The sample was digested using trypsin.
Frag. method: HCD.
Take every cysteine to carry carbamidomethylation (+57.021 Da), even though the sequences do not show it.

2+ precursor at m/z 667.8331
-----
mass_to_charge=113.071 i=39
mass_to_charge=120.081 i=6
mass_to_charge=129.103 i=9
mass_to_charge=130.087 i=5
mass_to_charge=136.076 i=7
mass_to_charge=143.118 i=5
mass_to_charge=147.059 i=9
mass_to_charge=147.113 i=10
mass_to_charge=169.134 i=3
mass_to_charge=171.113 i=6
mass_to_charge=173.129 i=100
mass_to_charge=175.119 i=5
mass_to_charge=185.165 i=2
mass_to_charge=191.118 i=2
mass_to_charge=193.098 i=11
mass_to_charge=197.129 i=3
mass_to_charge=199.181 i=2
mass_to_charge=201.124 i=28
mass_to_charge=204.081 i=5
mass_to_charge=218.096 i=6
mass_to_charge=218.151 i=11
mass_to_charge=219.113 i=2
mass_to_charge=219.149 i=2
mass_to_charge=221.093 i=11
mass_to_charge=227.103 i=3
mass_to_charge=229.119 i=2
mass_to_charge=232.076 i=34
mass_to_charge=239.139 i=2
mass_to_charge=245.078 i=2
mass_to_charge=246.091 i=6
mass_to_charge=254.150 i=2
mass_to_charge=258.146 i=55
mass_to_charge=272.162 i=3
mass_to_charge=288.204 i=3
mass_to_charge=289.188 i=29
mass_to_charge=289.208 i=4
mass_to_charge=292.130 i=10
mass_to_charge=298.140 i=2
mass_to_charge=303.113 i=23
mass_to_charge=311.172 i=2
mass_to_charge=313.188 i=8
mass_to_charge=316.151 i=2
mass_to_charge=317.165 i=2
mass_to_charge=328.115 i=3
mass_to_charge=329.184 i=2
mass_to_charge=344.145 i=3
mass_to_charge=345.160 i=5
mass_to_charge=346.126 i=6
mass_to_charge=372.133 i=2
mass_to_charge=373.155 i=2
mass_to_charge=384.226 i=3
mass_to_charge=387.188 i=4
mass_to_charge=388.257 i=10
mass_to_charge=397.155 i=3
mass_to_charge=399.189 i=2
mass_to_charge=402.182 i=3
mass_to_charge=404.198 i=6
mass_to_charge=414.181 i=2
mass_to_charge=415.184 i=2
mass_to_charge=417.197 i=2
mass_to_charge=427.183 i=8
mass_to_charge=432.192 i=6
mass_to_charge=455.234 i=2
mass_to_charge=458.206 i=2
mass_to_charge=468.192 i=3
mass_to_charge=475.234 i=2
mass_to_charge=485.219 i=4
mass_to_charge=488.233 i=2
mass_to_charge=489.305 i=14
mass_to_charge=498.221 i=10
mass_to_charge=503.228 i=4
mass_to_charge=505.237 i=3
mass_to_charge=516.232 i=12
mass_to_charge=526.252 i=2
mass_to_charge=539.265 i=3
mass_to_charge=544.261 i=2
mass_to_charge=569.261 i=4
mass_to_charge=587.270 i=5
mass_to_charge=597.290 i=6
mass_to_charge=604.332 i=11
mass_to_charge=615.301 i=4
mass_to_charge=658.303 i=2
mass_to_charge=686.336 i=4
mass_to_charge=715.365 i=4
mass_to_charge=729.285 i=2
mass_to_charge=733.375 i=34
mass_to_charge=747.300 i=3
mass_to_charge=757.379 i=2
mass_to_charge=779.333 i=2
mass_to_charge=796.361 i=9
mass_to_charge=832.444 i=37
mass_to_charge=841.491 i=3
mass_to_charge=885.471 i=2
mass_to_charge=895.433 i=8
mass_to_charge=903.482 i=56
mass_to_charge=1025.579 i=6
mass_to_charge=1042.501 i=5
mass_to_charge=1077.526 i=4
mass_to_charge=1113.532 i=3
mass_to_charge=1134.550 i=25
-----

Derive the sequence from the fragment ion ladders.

Precursor m/z = 667.8331, charge = 2+, neutral mass = 1333.652 Da.

With water plus a proton (19.018) as the starting point, the y ladder from the C-terminus reads:
y1 147.113: +128.095 = K
y2 218.151: +71.038 = A
y3 289.188: +71.037 = A
y4 388.257: +99.069 = V
y5 489.305: +101.048 = T
y6 604.332: +115.027 = D
y7 733.375: +129.043 = E
y8 832.444: +99.069 = V
y9 903.482: +71.038 = A
Gap between the last y ion and the whole peptide (MH+): 431.18 = residues left unassigned

Here is the b series, read from the N-terminus and starting from a proton (1.007):
b? 432.192: +431.185 = residues left unassigned
b? 503.228: +71.036 = A

That gives <431.185>AVEDTVAAK; these steps do not settle the rest.

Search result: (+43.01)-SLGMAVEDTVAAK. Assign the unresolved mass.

- (+43.01)-SLGM: calculated 431.184, observed 431.185
Whole peptide: calculated 1333.655 Da, measured 1333.652.

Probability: 99%
Assignments: 147.113 y1 | 218.151 y2 | 289.188 y3 | 388.257 y4 | 489.305 y5 | 604.332 y6 | 733.375 y7 | 832.444 y8 | 903.482 y9 | 432.192 b4 | 503.228 b5 | 129.103 y1-H2O | 130.087 y1-NH3 | 201.124 y2-NH3 | 272.162 y3-NH3 | 715.365 y7-H2O | 885.471 y9-H2O | 414.181 b4-H2O | 485.219 b5-H2O | 404.198 a4 | 475.234 a5 | 298.140 internal DTV-H2O | 316.151 internal DTV | 328.115 internal EDT-H2O | 344.145 internal VED | 346.126 internal EDT | 387.188 internal DTVA | 415.184 internal AVED